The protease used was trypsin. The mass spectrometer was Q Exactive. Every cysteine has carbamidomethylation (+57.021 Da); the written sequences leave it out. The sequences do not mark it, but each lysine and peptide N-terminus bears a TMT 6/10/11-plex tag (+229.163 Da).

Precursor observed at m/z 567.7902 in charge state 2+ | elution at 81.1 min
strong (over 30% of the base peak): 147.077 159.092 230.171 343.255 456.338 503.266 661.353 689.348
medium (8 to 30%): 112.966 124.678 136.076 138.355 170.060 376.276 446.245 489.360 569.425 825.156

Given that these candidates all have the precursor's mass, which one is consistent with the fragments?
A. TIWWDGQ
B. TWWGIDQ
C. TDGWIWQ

C; TDGWIWQ.

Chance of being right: 85%
Ions assigned: 147.077 y1, 159.092 imm W, 230.171 whole tag, 446.245 b2, 503.266 b3, 661.353 a4, 689.348 b4